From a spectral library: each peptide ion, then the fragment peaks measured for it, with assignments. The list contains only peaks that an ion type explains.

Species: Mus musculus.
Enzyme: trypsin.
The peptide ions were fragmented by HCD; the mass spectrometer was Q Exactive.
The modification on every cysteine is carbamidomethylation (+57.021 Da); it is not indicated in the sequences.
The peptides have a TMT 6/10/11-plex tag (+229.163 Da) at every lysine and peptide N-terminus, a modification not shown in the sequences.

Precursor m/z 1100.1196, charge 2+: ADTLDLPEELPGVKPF
120.081 65 (imm F)
155.081 32 (internal PG)
227.102 61 (internal PE)
230.170 811 (whole tag)
273.212 71 (a1)
301.207 132 (b1)
356.145 87 (internal PEE)
416.234 449 (b2)
455.318 214 (internal KP)
469.228 47 (internal LPEE)
489.288 39 (a3)
517.282 167 (b3)
611.407 243 (internal PGVK)
620.397 84 (y3)
630.366 107 (b4)
727.382 35 (b5-H2O)
745.392 999 (b5)
830.481 38 (a6)
858.476 282 (b6)
873.539 259 (y6)
969.053 38 (b14++)
1213.615 70 (b9)
1326.698 45 (b10)
1341.754 33 (y10)
1342.760 35 (y10 isotope)
Posterior probability: 99%